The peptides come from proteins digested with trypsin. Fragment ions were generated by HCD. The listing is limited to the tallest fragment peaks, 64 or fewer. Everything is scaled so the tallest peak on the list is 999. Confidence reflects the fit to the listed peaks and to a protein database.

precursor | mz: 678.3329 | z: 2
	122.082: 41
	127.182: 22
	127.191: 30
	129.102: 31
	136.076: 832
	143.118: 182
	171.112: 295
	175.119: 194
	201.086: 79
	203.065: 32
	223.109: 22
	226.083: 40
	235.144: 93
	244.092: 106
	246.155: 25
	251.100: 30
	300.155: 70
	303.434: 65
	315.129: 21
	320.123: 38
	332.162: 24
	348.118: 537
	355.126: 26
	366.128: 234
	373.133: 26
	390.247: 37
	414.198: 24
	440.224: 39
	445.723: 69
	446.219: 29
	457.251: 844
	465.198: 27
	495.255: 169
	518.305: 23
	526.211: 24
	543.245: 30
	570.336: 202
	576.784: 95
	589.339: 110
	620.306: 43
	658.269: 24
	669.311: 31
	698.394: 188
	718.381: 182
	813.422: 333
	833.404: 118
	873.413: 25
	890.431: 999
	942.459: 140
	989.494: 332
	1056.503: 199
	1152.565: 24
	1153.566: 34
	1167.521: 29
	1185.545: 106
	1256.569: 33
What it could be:
1. VAENEDQLPNAR 0.99
Calculated mass: 1354.6477 Da | Precursor mass error: +2.6 ppm | Intensity explained: 39% | Bond coverage: 9 of 11 | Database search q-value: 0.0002 | Order not fixed by the main ion series: V1-A2, P9-N10
What each peak is: a2 at 143.118, b2 at 171.112, y1 at 175.119, y2 at 246.155, b3 at 300.155, int AEN at 315.129, int ENE-H2O at 355.126, int ENE at 373.133, b4 at 414.198, y4-NH3 at 440.224, y4 at 457.251, b5-NH3 at 526.211, b5 at 543.245, y5 at 570.336, b6 at 658.269, y6 at 698.394, y7 at 813.422, y8 at 942.459, y9 at 1056.503, y10 at 1185.545